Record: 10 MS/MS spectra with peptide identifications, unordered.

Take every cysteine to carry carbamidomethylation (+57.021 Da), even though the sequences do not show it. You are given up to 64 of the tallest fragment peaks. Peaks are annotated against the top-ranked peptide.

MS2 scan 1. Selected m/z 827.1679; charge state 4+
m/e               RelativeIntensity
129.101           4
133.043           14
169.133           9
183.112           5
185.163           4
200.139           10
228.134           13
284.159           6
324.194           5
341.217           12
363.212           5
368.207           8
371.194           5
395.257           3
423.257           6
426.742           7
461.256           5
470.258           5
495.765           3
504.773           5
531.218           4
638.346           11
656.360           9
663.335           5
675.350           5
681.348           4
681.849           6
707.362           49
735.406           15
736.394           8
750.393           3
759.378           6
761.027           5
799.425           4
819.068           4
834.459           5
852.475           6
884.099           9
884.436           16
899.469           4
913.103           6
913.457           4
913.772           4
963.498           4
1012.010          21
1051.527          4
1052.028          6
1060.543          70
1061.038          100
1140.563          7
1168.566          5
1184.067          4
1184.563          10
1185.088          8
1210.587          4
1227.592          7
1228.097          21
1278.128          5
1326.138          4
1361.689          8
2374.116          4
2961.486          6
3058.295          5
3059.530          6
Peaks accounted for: y_6 (638.35), y_7 +P (735.41), y_7++ (368.21), y_13 (1361.69), y_13++ (681.35), y_18++ (963.50), y_19++ +P (1012.01), y_20++ +P (1060.54), y_20+++ (707.36), y_21++ +C (1140.56), y_22++ +S (1184.07), y_23++ +S (1227.59), y_25+++ +PV (884.10), y_26+++ +S (913.10), b_2 +QV (228.13), b_3 +L (341.22), b_6 +VES (656.36), b_8 +PV (852.48), y_1-H2O (129.10), y_20-H2O++ (1051.53), y_20-NH3++ (1052.03), b_3-NH3 (324.19), b_4-NH3 (423.26), b_7-NH3 (736.39), b_8-H2O (834.46), b_11-H2O (1168.57), b_25-NH3++ (1326.14), a_2 (200.14), int. SPV (284.16), int. SPVS (371.19), int. PVSSC (531.22), C(cam) immonium (133.04), y_13++ M+1 (681.85), y_25+++ M+1 (884.44), y_20++ M+1 (1061.04), y_22++ M+1 (1184.56), y_23++ M+1 (1228.10)
Match: QVLVESPVSSCPPELANHPDAQSKPGVFTSK, strong, 90%
Elemental formula: C144H229N39O48S; Error: +0.8 ppm

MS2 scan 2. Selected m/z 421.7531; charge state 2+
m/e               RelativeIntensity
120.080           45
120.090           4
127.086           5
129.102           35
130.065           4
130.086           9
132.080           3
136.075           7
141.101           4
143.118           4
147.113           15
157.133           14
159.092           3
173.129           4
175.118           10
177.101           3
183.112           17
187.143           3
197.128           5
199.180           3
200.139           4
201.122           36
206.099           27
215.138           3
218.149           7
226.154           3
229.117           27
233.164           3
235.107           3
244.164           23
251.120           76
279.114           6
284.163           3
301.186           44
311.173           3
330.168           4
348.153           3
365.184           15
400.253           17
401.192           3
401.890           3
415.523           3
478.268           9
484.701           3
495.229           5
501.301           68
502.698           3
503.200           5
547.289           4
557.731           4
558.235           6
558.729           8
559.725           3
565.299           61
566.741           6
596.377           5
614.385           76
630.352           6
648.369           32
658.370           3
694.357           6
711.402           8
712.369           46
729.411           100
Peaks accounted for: y_1 +K (147.11), y_2 +P (244.16), y_3 +G (301.19), y_4 +V (400.25), y_5 +T (501.30), y_6 +L (614.39), y_7 +D (729.41), b_2 +LD (229.12), y_1-H2O (129.10), y_1-NH3 (130.09), y_2-H2O (226.15), y_6-H2O (596.38), y_7-H2O (711.40), a_2 (201.12), int. LT-CO (187.14), int. LT-H2O (197.13), int. LT (215.14)
Match: LDLTVGPK, very strong, 99%
Elemental formula: C38H67N9O12; Error: +0.9 ppm

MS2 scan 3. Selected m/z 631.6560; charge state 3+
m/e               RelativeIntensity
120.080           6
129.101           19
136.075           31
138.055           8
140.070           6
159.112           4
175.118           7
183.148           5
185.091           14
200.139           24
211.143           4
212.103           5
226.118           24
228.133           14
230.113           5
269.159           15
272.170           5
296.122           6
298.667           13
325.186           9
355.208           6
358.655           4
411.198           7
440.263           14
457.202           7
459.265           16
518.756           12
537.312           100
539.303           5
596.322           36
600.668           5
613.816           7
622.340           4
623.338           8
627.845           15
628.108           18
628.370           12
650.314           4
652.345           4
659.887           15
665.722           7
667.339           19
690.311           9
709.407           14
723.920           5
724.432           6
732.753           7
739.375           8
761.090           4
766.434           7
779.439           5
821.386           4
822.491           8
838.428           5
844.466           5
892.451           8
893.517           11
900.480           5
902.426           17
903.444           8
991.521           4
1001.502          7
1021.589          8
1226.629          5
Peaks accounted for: y_1 +R (175.12), y_2 +P (272.17), y_4 +PA (440.26), y_5 +P (537.31), y_5++ (269.16), y_6 +D (652.35), y_7 +S (739.38), y_8 +Y (902.43), y_9 +V (1001.50), y_11 +PQ (1226.63), y_11++ (613.82), b_2 +NL (228.13), b_4 +ND (457.20), b_6 +PL (667.34), b_8 +PQ (892.45), b_9 +V (991.52), b_6-NH3 (650.31), a_2 (200.14), int. PL-CO (183.15), int. PL (211.14), int. PQ (226.12), int. PQV (325.19), int. PQVYSD (690.31), Y immonium (136.08)
Match: NLNDPLPQVYSDPPAPR, very strong, 99%
Elemental formula: C84H129N23O27; Error: +1.8 ppm

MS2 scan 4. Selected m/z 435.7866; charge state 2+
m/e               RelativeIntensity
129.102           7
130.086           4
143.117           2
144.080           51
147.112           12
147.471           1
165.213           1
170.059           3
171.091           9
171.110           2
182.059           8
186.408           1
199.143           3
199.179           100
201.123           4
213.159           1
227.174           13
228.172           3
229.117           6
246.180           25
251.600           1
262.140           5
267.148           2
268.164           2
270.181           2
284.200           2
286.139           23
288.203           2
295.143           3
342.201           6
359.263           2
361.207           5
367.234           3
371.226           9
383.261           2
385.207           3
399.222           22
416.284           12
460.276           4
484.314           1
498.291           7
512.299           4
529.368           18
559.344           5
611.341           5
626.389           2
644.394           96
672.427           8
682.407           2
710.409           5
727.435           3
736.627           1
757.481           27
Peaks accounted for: y_1 +K (147.11), y_2 +V (246.18), y_3 +I (359.26), y_4 +G (416.28), y_5 +I (529.37), y_6 +D (644.39), y_7 +I (757.48), b_2 +LI (227.17), b_3 +D (342.20), y_1-H2O (129.10), y_1-NH3 (130.09), y_6-H2O (626.39), a_2 (199.18), int. IG-CO (143.12), int. IG (171.11), int. ID-CO (201.12), int. IV (213.16), int. ID (229.12), int. GIV (270.18), int. DIG (286.14), int. IGIV (383.26), int. IDIG (399.22)
Match: LIDIGIVK, very strong, 99%
Elemental formula: C41H75N9O11; Error: +0.0 ppm

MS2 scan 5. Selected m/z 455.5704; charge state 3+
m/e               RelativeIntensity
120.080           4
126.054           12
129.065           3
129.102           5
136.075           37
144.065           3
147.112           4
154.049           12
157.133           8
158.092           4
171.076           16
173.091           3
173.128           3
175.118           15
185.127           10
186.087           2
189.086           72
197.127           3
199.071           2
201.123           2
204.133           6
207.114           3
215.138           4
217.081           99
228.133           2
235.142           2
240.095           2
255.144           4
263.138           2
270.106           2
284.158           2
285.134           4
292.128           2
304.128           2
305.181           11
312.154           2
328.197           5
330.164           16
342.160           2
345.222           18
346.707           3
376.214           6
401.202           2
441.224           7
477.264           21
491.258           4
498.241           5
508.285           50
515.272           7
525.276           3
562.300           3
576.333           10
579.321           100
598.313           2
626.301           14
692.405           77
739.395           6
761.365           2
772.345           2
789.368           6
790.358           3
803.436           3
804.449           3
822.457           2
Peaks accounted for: y_1 +K (147.11), y_2 +G (204.13), y_3 +T (305.18), y_4 +A (376.21), y_5 +T (477.26), y_6 +V (576.33), y_7 +Y (739.40), b_2 +HF (285.13), b_3 +G (342.16), b_4 +V (441.22), b_5 +G (498.24), b_6 +Q (626.30), b_7 +Y (789.37), y_1-H2O (129.10), b_7-NH3 (772.35), a_7 (761.37), F immonium (120.08), Y immonium (136.08)
Match: HFGVGQYVTATGK, very strong, 99%
Elemental formula: C62H93N17O18; Error: +0.7 ppm

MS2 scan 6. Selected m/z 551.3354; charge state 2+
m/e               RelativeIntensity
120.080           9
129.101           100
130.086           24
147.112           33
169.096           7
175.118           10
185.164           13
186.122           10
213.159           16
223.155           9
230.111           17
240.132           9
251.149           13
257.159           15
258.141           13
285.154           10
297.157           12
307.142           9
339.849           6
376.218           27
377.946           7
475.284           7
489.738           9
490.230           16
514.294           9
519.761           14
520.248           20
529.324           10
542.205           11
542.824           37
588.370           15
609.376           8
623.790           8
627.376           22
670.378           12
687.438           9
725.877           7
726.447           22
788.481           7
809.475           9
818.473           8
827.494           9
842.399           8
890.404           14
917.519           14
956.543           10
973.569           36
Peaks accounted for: y_1 +K (147.11), y_3 +TQ (376.22), y_4 +V (475.28), y_5 +L (588.37), y_6 +V (687.44), y_7 +T (788.48), y_9 +GQ (973.57), b_2 +KG (186.12), b_5 +QTV (514.29), b_6 +L (627.38), b_7 +V (726.45), b_8 +T (827.49), y_1-H2O (129.10), y_1-NH3 (130.09), y_2-H2O (257.16), y_2-NH3 (258.14), y_9-NH3 (956.54), b_2-NH3 (169.10), b_3-NH3 (297.16), b_6-H2O (609.38), b_8-H2O (809.48), precursor-NH3++ (542.82), int. VL-CO (185.16), int. VL (213.16), int. QT (230.11)
Match: KGQTVLVTQK, very strong, 99%
Elemental formula: C48H88N14O15; Error: +0.8 ppm

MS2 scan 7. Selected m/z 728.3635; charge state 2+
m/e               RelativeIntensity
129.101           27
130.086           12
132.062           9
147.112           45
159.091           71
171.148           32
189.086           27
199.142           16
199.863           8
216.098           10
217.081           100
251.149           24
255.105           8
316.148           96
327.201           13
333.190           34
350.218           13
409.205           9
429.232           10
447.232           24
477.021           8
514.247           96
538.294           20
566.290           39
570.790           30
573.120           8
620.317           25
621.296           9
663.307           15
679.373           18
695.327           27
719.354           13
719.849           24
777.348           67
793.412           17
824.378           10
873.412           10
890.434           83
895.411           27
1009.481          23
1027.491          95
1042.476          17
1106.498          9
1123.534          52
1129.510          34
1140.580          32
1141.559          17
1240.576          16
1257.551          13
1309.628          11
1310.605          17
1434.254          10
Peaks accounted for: y_1 +K (147.11), y_2 +W (333.19), y_3 +N (447.23), y_5 +SE (663.31), y_6 +N (777.35), y_7 +L (890.43), y_8 +H (1027.49), y_8++ (514.25), y_9 +L (1140.58), y_9++ (570.79), b_2 +SE (217.08), b_3 +V (316.15), b_4 +L (429.23), b_5 +H (566.29), b_6 +L (679.37), b_7 +N (793.41), b_9 +SE (1009.48), b_10 +N (1123.53), y_1-H2O (129.10), y_1-NH3 (130.09), y_7-NH3 (873.41), b_10-NH3 (1106.50), a_2 (189.09), a_5 (538.29), precursor-H2O++ (719.35), precursor-NH3++ (719.85), int. LH (251.15), int. VLH (350.22), W immonium (159.09)
Match: SEVLHLNSENWK, very strong, 99%
Elemental formula: C64H98N18O21; Error: -2.0 ppm

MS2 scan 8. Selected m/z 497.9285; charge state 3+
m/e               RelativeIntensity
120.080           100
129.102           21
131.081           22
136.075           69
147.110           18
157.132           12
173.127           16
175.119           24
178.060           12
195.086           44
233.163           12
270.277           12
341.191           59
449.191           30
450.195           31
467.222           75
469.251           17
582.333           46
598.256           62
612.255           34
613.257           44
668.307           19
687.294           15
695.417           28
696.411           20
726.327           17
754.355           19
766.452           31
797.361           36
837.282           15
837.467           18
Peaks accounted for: y_1 +K (147.11), y_3 +HG (341.19), y_4 +Q (469.25), y_5 +I (582.33), y_6 +I (695.42), y_7 +A (766.45), b_4 (467.22), b_5 +M (598.26), b_6 +Q (726.33), b_7 +A (797.36), y_1-H2O (129.10)
Match: HTDLMQAIIQHGK, very strong, 99%
Elemental formula: C64H106N20O19S; Error: -1.8 ppm

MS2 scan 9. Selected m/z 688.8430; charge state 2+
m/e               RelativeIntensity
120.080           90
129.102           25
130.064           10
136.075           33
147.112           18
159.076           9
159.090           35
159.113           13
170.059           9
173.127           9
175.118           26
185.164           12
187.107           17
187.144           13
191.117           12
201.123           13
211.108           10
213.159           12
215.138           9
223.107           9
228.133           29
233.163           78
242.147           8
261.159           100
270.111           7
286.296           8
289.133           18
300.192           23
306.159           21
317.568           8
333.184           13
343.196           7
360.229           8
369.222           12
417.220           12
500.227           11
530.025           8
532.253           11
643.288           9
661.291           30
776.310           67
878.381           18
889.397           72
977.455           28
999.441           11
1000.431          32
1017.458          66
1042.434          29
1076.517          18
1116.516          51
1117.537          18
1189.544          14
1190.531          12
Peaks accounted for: y_1 +R (175.12), y_3 +NQ (417.22), y_4 +D (532.25), y_5 +E (661.29), y_6 +D (776.31), y_7 +L (889.40), y_8 +Q (1017.46), y_9 +V (1116.52), b_2 +FL (261.16), b_3 +V (360.23), y_5-H2O (643.29), y_8-H2O (999.44), y_8-NH3 (1000.43), y_8-H2O++ (500.23), a_2 (233.16), int. LV-CO (185.16), int. LV (213.16), int. VQ (228.13), int. QL (242.15), F immonium (120.08)
Match: FLVQLDEDNQR, very strong, 99%
Elemental formula: C59H93N17O21; Error: -1.3 ppm

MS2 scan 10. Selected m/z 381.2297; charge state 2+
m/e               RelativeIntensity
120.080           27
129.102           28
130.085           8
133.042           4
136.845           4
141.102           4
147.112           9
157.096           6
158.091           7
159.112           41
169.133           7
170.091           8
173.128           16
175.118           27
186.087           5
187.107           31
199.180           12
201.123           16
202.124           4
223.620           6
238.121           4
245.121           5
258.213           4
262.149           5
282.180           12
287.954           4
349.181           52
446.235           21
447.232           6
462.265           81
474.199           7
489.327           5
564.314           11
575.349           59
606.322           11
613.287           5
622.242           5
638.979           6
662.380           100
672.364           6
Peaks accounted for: y_1 +R (175.12), y_2 +S (262.15), y_3 +S (349.18), y_4 +I (462.27), y_5 +I (575.35), y_6 +S (662.38), b_2 +VS (187.11), y_1-NH3 (158.09), y_2-NH3 (245.12), b_3-H2O (282.18), a_2 (159.11), int. SI-CO (173.13), int. SI (201.12)
Match: VSIISSR, very strong, 99%
Elemental formula: C32H60N10O11; Error: +0.7 ppm

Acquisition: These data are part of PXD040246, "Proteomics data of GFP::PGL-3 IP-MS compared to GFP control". Material from Caenorhabditis elegans was analysed. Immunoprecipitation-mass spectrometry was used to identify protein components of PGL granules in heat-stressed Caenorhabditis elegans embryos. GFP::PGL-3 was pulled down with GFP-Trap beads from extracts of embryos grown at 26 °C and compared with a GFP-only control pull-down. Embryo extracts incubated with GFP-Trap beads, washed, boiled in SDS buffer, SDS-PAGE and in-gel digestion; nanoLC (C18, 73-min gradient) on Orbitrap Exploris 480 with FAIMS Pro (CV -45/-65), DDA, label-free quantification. Conditions of this sample: material: embryos; treatment: heat stress (26 °C); extract: GFP-Trap immunoprecipitation. Enzyme: trypsin. MS2 spectra: HCD, acquired on Orbitrap Exploris 480.